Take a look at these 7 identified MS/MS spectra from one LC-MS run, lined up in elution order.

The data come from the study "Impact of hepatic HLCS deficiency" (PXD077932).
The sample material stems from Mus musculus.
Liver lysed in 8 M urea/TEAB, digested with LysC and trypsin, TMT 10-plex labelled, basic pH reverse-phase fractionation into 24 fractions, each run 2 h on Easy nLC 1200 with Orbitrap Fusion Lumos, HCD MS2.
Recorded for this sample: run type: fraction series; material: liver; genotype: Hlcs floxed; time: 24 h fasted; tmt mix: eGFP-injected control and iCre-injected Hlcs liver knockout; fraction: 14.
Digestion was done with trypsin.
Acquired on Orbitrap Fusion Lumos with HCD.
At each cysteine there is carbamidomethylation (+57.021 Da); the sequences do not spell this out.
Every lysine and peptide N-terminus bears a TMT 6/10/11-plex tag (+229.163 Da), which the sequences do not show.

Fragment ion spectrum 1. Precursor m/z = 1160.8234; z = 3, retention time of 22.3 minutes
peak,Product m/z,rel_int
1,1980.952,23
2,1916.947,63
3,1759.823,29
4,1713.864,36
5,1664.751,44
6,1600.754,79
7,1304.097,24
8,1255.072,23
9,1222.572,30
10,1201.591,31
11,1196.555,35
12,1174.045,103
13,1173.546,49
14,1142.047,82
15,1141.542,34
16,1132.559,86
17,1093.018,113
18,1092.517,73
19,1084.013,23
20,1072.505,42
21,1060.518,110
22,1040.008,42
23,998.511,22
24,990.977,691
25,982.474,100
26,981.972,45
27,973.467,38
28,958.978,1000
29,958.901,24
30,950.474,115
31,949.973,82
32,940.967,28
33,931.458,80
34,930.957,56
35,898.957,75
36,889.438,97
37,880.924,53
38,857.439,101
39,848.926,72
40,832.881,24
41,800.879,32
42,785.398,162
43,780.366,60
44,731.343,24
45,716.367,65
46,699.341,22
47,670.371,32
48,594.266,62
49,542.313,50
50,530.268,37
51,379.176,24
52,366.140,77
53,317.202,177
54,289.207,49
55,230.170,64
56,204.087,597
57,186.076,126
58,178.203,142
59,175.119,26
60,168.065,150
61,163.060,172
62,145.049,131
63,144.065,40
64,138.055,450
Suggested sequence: SPGAQDN[Glycan:HexNAc2Hex8]VSVSQGM[Oxidation]R - 0.90
Calculated monoisotopic mass: 3479.4441 Da
Taxon: Mus musculus
Fragment matches:
- oxonium HexNAc fragment, 138.055
- oxonium HexNAc fragment, 144.065
- oxonium HexNAc-2H2O, 168.065
- y1, 175.119
- oxonium HexNAc-H2O, 186.076
- oxonium HexNAc, 204.087
- cleaved tag, 230.170
- a1, 289.207
- b1, 317.202
- oxonium HexHexNAc, 366.140
- y3, 379.176
- y5-CH4SO, 530.268
- b4, 542.313
- y5, 594.266
- b5, 670.371
- y14-CH4SO^2+, 699.341
- y7-CH4SO, 716.367
- y14^2+, 731.343
- y7, 780.366
- b6, 785.398
- Y0^2+, 889.438
- Y1^2+, 990.977
- b8, 998.511
- Y2^2+, 1092.517
- Y2^2+ iso1, 1093.018
- Y3^2+, 1173.546
- Y3^2+ iso1, 1174.045
- Y1, 1980.952

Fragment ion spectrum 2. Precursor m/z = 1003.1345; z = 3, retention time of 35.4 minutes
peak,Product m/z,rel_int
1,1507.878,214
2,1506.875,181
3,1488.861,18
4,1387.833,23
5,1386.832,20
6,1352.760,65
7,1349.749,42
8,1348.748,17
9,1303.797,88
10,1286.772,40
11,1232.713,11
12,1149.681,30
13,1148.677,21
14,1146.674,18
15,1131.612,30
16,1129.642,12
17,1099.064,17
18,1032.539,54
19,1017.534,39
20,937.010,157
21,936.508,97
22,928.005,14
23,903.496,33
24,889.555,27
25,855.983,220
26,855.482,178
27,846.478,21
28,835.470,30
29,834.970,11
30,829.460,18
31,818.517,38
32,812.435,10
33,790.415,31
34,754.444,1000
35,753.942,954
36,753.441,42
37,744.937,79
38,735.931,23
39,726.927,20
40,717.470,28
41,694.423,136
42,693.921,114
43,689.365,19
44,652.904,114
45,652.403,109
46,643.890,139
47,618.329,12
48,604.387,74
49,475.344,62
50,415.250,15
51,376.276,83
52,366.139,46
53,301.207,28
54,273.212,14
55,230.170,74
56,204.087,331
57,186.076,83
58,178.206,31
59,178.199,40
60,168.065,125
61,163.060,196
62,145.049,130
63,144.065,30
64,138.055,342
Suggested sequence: AN[Glycan:HexNAc2Hex8]ATIEVK picked at isotope +1 - 0.90
Calculated monoisotopic mass: 3005.3726 Da
Taxon: Mus musculus
Fragment matches:
- oxonium HexNAc fragment, 138.055
- oxonium HexNAc fragment, 144.065
- oxonium HexNAc-2H2O, 168.065
- oxonium HexNAc-H2O, 186.076
- oxonium HexNAc, 204.087
- cleaved tag, 230.170
- a1, 273.212
- b1, 301.207
- oxonium HexHexNAc, 366.139
- y1, 376.276
- b2, 415.250
- y2, 475.344
- y3, 604.387
- Y0^2+, 652.403
- Y0^2+ iso1, 652.904
- y4, 717.470
- Y1^2+, 753.942
- Y1^2+ iso1, 754.444
- b6-NH3, 812.435
- y5, 818.517
- b6, 829.460
- Y2^2+, 855.482
- Y2^2+ iso1, 855.983
- y6, 889.555
- Y3^2+, 936.508
- Y3^2+ iso1, 937.010
- Y4^2+, 1017.534
- Y0, 1303.797
- Y1, 1506.875
- Y1 iso1, 1507.878

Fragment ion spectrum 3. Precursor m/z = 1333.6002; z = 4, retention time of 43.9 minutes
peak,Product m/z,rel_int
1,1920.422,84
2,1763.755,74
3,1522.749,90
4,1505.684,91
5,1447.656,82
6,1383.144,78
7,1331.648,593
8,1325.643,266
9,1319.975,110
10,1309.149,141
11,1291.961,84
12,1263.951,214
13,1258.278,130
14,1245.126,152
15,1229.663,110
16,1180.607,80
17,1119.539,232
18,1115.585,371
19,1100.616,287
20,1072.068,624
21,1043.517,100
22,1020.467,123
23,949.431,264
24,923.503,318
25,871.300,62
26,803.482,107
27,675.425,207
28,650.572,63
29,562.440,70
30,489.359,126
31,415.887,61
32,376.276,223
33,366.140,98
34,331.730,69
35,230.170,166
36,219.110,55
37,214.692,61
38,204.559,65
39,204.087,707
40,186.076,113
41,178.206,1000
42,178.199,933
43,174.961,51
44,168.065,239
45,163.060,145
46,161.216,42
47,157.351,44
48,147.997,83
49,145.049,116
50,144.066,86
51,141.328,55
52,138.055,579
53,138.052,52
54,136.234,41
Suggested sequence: EN[Glycan:HexNAc2Hex7]GTDAVQEEEESPAEGSKDEPAEQGELK picked at isotope +1 - 0.90
Calculated monoisotopic mass: 5329.3606 Da
Taxon: Mus musculus
Fragment matches:
- oxonium HexNAc fragment, 138.055
- oxonium HexNAc fragment, 144.066
- oxonium HexNAc-2H2O, 168.065
- oxonium HexNAc-H2O, 186.076
- oxonium HexNAc, 204.087
- cleaved tag, 230.170
- oxonium HexHexNAc, 366.140
- y1, 376.276
- y2, 489.359
- y4, 675.425
- y5, 803.482
- y13^2+, 923.503
- y16^2+, 1072.068
- y8, 1100.616
- y17^2+, 1115.585
- y9, 1229.663
- Y0^3+, 1263.951
- y20^2+, 1309.149
- Y1^3+, 1331.648
- y24^2+, 1522.749

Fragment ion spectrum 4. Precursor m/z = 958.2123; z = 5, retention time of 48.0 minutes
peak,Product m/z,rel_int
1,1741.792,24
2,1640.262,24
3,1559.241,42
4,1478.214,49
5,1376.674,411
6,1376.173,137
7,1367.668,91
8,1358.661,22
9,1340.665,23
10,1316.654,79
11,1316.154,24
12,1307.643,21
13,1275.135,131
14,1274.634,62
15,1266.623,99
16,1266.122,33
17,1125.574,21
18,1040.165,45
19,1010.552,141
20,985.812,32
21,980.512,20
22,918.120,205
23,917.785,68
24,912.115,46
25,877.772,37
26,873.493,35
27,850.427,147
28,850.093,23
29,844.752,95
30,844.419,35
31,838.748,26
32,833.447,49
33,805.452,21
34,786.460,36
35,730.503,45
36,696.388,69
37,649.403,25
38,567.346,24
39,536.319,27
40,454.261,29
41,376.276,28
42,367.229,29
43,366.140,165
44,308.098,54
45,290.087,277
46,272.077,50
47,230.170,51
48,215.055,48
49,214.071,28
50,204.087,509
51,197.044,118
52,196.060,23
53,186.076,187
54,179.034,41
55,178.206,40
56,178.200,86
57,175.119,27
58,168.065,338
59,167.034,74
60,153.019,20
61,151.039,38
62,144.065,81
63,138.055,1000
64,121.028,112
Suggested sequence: HSIEHFNN[Glycan:HexNAc4Hex5NeuGc2]NTDHSHLFTLR picked at isotope +2 - 0.90
Calculated monoisotopic mass: 4784.0193 Da
Taxon: Mus musculus
Fragment matches:
- oxonium HexNAc fragment, 138.055
- oxonium HexNAc fragment, 144.065
- oxonium HexNAc-2H2O, 168.065
- y1, 175.119
- oxonium HexNAc-H2O, 186.076
- oxonium HexNAc, 204.087
- cleaved tag, 230.170
- oxonium NeuGc-H2O, 290.087
- oxonium NeuGc, 308.098
- oxonium HexHexNAc, 366.140
- b1, 367.229
- b2, 454.261
- y4, 536.319
- b3, 567.346
- y5, 649.403
- b4, 696.388
- y6, 786.460
- a5, 805.452
- b5, 833.447
- Y0^3+, 850.093
- Y0^3+ iso1, 850.427
- y7, 873.493
- Y1^3+, 917.785
- Y1^3+ iso1, 918.120
- b6, 980.512
- y8, 1010.552
- y9, 1125.574
- Y0^2+, 1274.634
- Y0^2+ iso1, 1275.135
- y11, 1340.665
- Y1^2+, 1376.173
- Y1^2+ iso1, 1376.674

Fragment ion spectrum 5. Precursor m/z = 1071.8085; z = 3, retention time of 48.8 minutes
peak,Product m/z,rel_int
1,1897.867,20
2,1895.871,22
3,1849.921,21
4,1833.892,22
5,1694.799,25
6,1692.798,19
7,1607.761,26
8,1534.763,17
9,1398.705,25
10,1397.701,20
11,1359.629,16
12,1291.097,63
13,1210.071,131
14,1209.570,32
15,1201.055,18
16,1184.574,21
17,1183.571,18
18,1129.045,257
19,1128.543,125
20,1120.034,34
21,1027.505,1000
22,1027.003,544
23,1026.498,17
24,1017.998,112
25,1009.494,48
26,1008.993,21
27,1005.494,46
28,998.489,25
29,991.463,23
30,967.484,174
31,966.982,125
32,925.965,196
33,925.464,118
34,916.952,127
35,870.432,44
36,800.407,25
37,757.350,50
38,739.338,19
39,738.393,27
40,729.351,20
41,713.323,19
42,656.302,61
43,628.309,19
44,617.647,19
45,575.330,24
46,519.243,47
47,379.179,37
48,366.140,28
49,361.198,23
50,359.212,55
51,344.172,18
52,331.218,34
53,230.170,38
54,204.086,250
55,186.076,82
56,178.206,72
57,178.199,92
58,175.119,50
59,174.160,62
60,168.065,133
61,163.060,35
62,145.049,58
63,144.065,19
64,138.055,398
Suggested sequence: ECHTIQNYTLWR plus an N-glycan near 1362 Da; its composition is open, taking the precursor as the M+1 isotope peak - 0.90
Fragment matches:
- oxonium HexNAc fragment, 138.055
- oxonium HexNAc fragment, 144.065
- oxonium HexNAc-2H2O, 168.065
- y1, 175.119
- oxonium HexNAc-H2O, 186.076
- oxonium HexNAc, 204.086
- cleaved tag, 230.170
- a1, 331.218
- y2-NH3, 344.172
- b1, 359.212
- y2, 361.198
- oxonium HexHexNAc, 366.140
- b4^2+, 379.179
- b2, 519.243
- y4, 575.330
- a3, 628.309
- b3, 656.302
- a4, 729.351
- y5, 738.393
- b4-H2O, 739.338
- b4, 757.350
- b5, 870.432
- Y0^2+, 925.464
- Y0^2+ iso1, 925.965
- b6, 998.489
- Y1^2+, 1027.003
- Y1^2+ iso1, 1027.505
- Y2^2+, 1128.543
- Y2^2+ iso1, 1129.045
- Y3^2+, 1209.570
- b9-NH3, 1359.629
- Y0, 1849.921

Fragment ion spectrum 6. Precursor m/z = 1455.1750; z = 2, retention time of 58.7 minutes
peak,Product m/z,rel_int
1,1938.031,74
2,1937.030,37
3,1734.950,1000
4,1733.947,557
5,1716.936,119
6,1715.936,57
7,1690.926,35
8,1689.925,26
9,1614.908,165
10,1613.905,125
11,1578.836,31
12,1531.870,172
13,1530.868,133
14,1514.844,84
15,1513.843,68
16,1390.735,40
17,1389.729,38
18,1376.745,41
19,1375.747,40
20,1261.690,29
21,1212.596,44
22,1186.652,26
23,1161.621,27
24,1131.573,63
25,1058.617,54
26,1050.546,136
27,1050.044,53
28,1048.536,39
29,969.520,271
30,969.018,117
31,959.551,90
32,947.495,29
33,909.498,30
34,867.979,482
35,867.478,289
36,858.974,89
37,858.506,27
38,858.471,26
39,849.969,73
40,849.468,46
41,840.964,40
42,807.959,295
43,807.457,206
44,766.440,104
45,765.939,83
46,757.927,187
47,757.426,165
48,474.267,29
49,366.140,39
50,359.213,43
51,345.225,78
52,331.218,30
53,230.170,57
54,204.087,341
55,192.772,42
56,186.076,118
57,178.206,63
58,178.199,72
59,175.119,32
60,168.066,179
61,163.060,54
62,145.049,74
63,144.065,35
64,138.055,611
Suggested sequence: EN[Glycan:HexNAc2Hex6]VTATLVELGR - 0.90
Calculated monoisotopic mass: 2908.3373 Da
Fragment matches:
- oxonium HexNAc fragment, 138.055
- oxonium HexNAc fragment, 144.065
- oxonium HexNAc-2H2O, 168.066
- y1, 175.119
- oxonium HexNAc-H2O, 186.076
- oxonium HexNAc, 204.087
- cleaved tag, 230.170
- a1, 331.218
- y3, 345.225
- b1, 359.213
- oxonium HexHexNAc, 366.140
- y4, 474.267
- Y0^2+, 765.939
- Y0^2+ iso1, 766.440
- y8, 858.506
- Y1^2+, 867.478
- Y1^2+ iso1, 867.979
- y9, 959.551
- Y2^2+, 969.018
- Y3^2+, 1050.044
- y10, 1058.617
- b9, 1186.652
- Y0, 1530.868
- Y0 iso1, 1531.870
- Y1, 1733.947
- Y1 iso1, 1734.950
- Y2, 1937.030
- Y2 iso1, 1938.031

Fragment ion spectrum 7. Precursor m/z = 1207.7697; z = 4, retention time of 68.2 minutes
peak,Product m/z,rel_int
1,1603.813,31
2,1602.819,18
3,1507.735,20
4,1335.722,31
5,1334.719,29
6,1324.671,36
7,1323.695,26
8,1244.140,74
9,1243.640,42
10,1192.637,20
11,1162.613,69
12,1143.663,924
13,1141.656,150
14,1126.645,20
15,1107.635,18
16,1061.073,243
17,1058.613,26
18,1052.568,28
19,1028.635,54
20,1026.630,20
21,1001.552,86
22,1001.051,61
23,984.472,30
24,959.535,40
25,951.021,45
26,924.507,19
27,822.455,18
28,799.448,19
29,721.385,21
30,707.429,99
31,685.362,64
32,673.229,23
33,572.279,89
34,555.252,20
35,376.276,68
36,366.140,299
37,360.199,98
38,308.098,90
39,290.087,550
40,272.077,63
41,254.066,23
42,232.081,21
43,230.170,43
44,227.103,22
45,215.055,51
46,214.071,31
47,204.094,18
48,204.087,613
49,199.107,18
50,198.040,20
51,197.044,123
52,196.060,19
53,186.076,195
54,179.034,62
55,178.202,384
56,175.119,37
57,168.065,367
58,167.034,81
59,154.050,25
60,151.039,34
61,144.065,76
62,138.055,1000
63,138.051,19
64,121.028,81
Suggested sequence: YTGN[Glycan:HexNAc5Hex6NeuGc3]ASALLILPDQGR picked at isotope +1 - 0.90
Calculated monoisotopic mass: 4826.0371 Da
Taxon: Mus musculus
Fragment matches:
- oxonium HexNAc fragment, 138.055
- oxonium HexNAc fragment, 144.065
- oxonium HexNAc-2H2O, 168.065
- y1, 175.119
- oxonium HexNAc-H2O, 186.076
- oxonium HexNAc, 204.087
- cleaved tag, 230.170
- oxonium NeuGc-H2O, 290.087
- oxonium NeuGc, 308.098
- y3, 360.199
- oxonium HexHexNAc, 366.140
- y5-NH3, 555.252
- y5, 572.279
- y6, 685.362
- Y0^2+, 959.535
- Y1^2+, 1061.073
- Y2^2+, 1162.613
- Y3^2+, 1243.640
- Y3^2+ iso1, 1244.140
- Y4^2+, 1324.671